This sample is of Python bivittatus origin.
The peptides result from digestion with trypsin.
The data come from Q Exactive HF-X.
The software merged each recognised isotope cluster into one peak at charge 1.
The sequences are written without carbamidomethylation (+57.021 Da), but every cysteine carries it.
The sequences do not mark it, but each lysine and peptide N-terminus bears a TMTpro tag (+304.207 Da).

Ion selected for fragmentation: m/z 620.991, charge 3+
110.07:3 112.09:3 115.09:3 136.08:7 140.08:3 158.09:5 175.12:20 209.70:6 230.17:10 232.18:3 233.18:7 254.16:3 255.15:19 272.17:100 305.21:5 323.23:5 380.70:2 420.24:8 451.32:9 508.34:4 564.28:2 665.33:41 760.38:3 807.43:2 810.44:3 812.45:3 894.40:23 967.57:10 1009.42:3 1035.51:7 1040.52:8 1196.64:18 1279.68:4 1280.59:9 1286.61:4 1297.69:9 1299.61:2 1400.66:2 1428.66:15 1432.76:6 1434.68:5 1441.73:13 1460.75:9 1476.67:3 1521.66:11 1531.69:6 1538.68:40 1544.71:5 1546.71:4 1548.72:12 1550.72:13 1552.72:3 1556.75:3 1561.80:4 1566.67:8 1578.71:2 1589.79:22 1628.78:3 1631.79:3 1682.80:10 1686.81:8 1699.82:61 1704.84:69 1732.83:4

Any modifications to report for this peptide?
The answer is no.

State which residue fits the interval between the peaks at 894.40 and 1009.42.
Gap 115.02: aspartate (D), residue mass 115.03.

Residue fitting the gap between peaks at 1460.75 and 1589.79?
The gap amounts to 129.04; the matching residue is glutamate (E) at residue mass 129.04.

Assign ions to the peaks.
immonium R-NH3 = 112.09, immonium Y = 136.08, y1-NH3+ = 158.09, y1+ = 175.12, y2-H2O+ = 254.16, y2-NH3+ = 255.15, y2+ = 272.17, whole tag = 305.21, b1+ = 420.24, y4+ = 564.28, y5+ = 665.33, y7+ = 894.40, b3+ = 967.57, y8+ = 1009.42, b5+ = 1196.64, b6-H2O+ = 1279.68, b6+ = 1297.69, a7+ = 1432.76, y9+ = 1441.73, b7+ = 1460.75, a8+ = 1561.80, b8+ = 1589.79

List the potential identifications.
1) DKDNDTYEPR (prob. 99%)